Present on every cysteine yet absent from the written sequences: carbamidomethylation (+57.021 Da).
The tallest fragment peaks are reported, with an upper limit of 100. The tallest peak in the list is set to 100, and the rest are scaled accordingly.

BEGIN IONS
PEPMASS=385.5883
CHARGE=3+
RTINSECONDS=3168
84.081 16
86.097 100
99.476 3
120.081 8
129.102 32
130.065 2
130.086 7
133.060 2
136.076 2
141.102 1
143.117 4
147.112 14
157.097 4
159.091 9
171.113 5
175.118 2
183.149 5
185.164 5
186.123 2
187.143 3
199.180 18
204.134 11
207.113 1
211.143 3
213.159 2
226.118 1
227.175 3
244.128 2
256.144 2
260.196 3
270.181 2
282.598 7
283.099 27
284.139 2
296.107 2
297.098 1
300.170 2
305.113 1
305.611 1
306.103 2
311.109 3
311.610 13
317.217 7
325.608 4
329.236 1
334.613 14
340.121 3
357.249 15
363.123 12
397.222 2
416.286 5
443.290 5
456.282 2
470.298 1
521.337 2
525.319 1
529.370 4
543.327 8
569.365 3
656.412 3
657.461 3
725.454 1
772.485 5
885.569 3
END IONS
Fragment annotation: y1 at 147.112, y2 at 204.134, y3 at 317.217, y4 at 416.286, y5 at 529.370, y6 at 657.461, y6++ at 329.236, y7 at 772.485, y8 at 885.569, y8++ at 443.290, y10++ at 521.337, b2 at 171.113, b3 at 270.181, y1-H2O at 129.102, y1-NH3 at 130.086, y2-H2O at 186.123, a2 at 143.117, internal VLDK at 456.282, internal LDKL at 470.298, K-NH3 immonium at 84.081, L/I immonium at 86.097
Leading candidate: LGVLDKLVLGK 0.99
Mods: none; Theoretical neutral mass: 1153.7434 Da; Mass error: -0.3 ppm; Matched intensity: 52%; Protein match: Long-chain acyl-CoA synthetase 3 (U5TRJ3); Protein positions: 405-415; Organism: Phaeodactylum tricornutum; Observed mass: 1153.743 Da; Stretches of unproven order: none

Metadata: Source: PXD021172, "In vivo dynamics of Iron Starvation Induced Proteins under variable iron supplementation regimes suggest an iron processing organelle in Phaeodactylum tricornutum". The sample analysed here came from Phaeodactylum tricornutum. Sample conditions: material: cells. Digestion protease: trypsin. These spectra were measured on Q Exactive Plus.